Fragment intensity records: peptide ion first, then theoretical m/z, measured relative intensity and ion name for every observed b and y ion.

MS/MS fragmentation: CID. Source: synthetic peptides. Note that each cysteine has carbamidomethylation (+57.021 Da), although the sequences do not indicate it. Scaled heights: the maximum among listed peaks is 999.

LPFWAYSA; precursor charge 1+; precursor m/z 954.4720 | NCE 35
BEGIN PEAKS
340.150=100 = y3
358.213=40 = b3
411.187=50 = y4
544.292=180 = b4
597.267=140 = y5
615.329=490 = b5
744.335=20 = y6
778.392=999 = b6
841.388=110 = y7
865.424=290 = b7
END PEAKS

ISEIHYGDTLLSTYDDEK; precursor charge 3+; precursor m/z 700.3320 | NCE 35
BEGIN PEAKS
276.155=40 = y2
391.182=20 = y3
429.180=30 = y7^2+
458.214=20 = b8^2+
485.722=110 = y8^2+
506.209=90 = y4
508.738=100 = b9^2+
542.264=80 = y9^2+
565.280=529 = b10^2+
580.309=20 = b5
592.788=20 = y10^2+
621.822=649 = b11^2+
650.301=30 = y11^2+
665.338=160 = b12^2+
669.273=350 = y5
678.812=30 = y12^2+
715.862=40 = b13^2+
770.320=310 = y6
797.393=30 = b14^2+
800.394=20 = b7
854.907=50 = b15^2+
857.352=999 = y7
885.415=20 = y15^2+
912.420=90 = b16^2+
915.421=30 = b8
949.936=50 = y16^2+
970.436=320 = y8
976.942=30 = b17^2+
993.452=50 = y17^2+
1016.468=160 = b9
1083.520=10 = y9
1129.552=420 = b10
1242.636=50 = b11
1299.595=20 = y11
END PEAKS

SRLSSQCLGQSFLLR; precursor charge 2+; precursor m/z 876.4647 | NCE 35
BEGIN PEAKS
288.203=67 = y2
357.224=53 = b3
401.287=146 = y3
410.193=13 = b7^2+
444.257=53 = b4
466.735=13 = b8^2+
467.279=27 = y8^2+
495.245=40 = b9^2+
531.289=146 = b5
547.295=40 = y9^2+
548.355=200 = y4
559.275=53 = b10^2+
602.791=40 = b11^2+
611.324=80 = y10^2+
635.388=413 = y5
654.840=67 = y11^2+
659.347=226 = b6
676.325=67 = b12^2+
698.356=40 = y12^2+
732.867=80 = b13^2+
754.898=27 = y13^2+
763.446=253 = y6
789.409=67 = b14^2+
819.378=186 = b7
820.468=999 = y7
832.949=320 = y14^2+
932.462=266 = b8
933.552=519 = y8
989.483=226 = b9
1093.582=693 = y9
1117.542=320 = b10
1204.574=266 = b11
1221.641=240 = y10
1308.673=360 = y11
1351.642=266 = b12
1395.705=440 = y12
1464.726=226 = b13
1508.789=360 = y13
1577.810=679 = b14
END PEAKS

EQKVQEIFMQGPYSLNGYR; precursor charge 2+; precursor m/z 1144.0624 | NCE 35
BEGIN PEAKS
386.203=10 = b3
395.204=110 = y3
485.272=60 = b4
509.247=90 = y4
577.783=30 = y10^2+
613.330=30 = b5
622.331=60 = y5
708.353=20 = b12^2+
709.363=140 = y6
742.373=30 = b6
837.901=130 = y14^2+
855.457=100 = b7
872.426=20 = y7
889.943=10 = b15^2+
901.930=10 = y15^2+
951.464=20 = y16^2+
969.479=300 = y8
1002.525=80 = b8
1015.512=290 = y17^2+
1026.500=999 = y9
1079.541=220 = y18^2+
1133.566=50 = b9
1154.559=270 = y10
1261.625=200 = b10
1285.599=480 = y11
1318.646=80 = b11
1415.699=50 = b12
1432.668=799 = y12
1545.752=250 = y13
1578.762=40 = b13
1665.794=30 = b14
1674.794=170 = y14
1778.878=50 = b15
1802.853=200 = y15
1892.921=30 = b16
1901.921=90 = y16
END PEAKS

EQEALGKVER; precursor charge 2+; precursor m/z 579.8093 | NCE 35
BEGIN PEAKS
304.162=10 = y2
387.151=30 = b3
403.230=30 = y3
451.259=20 = y8^2+
515.288=30 = y9^2+
531.325=20 = y4
571.272=999 = b5
588.346=110 = y5
701.430=50 = y6
772.468=50 = y7
901.510=50 = y8
984.500=10 = b9
END PEAKS

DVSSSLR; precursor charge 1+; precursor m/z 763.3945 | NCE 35
BEGIN PEAKS
288.203=10 = y2
302.135=10 = b3
375.235=20 = y3
462.267=20 = y4
549.299=50 = y5
648.367=999 = y6
END PEAKS

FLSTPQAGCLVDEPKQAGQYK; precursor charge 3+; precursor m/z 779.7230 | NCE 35
BEGIN PEAKS
261.160=50 = b2
449.239=20 = b4
460.253=10 = y8^2+
631.822=20 = y11^2+
688.364=10 = y12^2+
694.352=20 = y6
745.388=20 = b7
768.380=380 = y13^2+
796.891=80 = y14^2+
832.409=50 = y15^2+
896.438=30 = y16^2+
919.500=10 = y8
944.965=999 = y17^2+
995.489=150 = y18^2+
1039.005=969 = y19^2+
1048.542=20 = y9
1096.028=20 = b20^2+
END PEAKS

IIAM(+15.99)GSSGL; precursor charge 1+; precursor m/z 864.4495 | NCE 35
BEGIN PEAKS
276.155=30 = y3
298.213=20 = b3
363.187=40 = y4
420.209=70 = y5
445.248=140 = b4
502.269=100 = b5
567.244=519 = y6
589.301=160 = b6
638.281=999 = y7
676.333=220 = b7
733.355=340 = b8
751.365=110 = y8
END PEAKS

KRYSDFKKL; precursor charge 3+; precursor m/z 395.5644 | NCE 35
BEGIN PEAKS
132.102=40 = y1
224.637=67 = b3^2+
260.197=54 = y2
268.153=999 = b4^2+
325.666=108 = b5^2+
369.213=27 = y6^2+
388.292=40 = y3
463.248=108 = b7^2+
527.296=81 = b8^2+
528.795=81 = y8^2+
535.360=81 = y4
650.387=189 = y5
925.489=27 = b7
END PEAKS

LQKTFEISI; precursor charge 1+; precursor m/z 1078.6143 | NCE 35
BEGIN PEAKS
370.245=20 = b3
471.293=40 = b4
618.361=70 = b5
709.377=20 = y6
747.404=260 = b6
837.472=180 = y7
860.488=999 = b7
947.520=430 = b8
965.530=50 = y8
END PEAKS

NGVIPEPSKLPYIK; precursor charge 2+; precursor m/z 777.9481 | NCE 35
BEGIN PEAKS
271.140=260 = b3
384.224=80 = b4
423.260=10 = y3
473.292=50 = y8^2+
520.313=80 = y4
586.340=280 = y10^2+
610.320=10 = b6
633.397=30 = y5
642.882=410 = y11^2+
648.353=20 = b12^2+
692.416=40 = y12^2+
704.895=20 = b13^2+
707.372=20 = b7
720.927=60 = y13^2+
761.492=30 = y6
922.499=10 = b9
945.577=170 = y8
1035.583=60 = b10
1074.619=20 = y9
1171.672=999 = y10
1284.756=100 = y11
1295.699=30 = b12
1408.783=30 = b13
END PEAKS

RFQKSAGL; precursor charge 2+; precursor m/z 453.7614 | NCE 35
BEGIN PEAKS
132.102=40 = y1
189.123=320 = y2
260.160=100 = y3
280.669=40 = b4^2+
302.177=10 = y6^2+
304.177=140 = b2
324.185=110 = b5^2+
347.193=80 = y4
359.703=430 = b6^2+
375.711=20 = y7^2+
388.214=240 = b7^2+
432.235=859 = b3
475.287=150 = y5
560.330=999 = b4
603.346=30 = y6
647.362=270 = b5
718.399=290 = b6
750.414=70 = y7
775.421=70 = b7
END PEAKS

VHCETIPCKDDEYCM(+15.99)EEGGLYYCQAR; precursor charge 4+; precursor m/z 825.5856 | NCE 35
BEGIN PEAKS
246.156=20 = y2
267.626=10 = y4^2+
349.158=100 = y5^2+
374.215=80 = y3
430.690=220 = y6^2+
487.232=60 = y7^2+
499.215=10 = b8^2+
515.742=40 = y8^2+
534.245=400 = y4
544.253=60 = y9^2+
608.774=40 = y10^2+
620.776=20 = b10^2+
627.255=30 = b5
673.296=20 = y11^2+
678.290=40 = b11^2+
695.267=70 = b16^3+
697.309=939 = y5
738.281=180 = b17^3+
740.340=280 = b6
742.811=90 = b12^2+
746.813=20 = y12^2+
768.307=20 = y18^3+
776.295=200 = b19^3+
813.990=300 = b20^3+
837.392=20 = b7
854.001=70 = y20^3+
860.372=999 = y6
868.345=440 = b21^3+
904.358=70 = b14^2+
908.360=100 = y14^2+
922.699=270 = b22^3+
925.378=20 = y22^3+
968.392=10 = y23^3+
973.456=70 = y7
977.876=80 = b15^2+
997.423=10 = b8
1018.729=50 = b24^3+
1021.736=20 = y24^3+
1030.477=110 = y8
1042.397=380 = b16^2+
1087.499=140 = y9
1106.918=190 = b17^2+
1125.518=10 = b9
1135.429=110 = b18^2+
1163.940=739 = b19^2+
1216.542=30 = y10
1220.482=669 = b20^2+
1302.013=200 = b21^2+
1383.545=30 = b22^2+
END PEAKS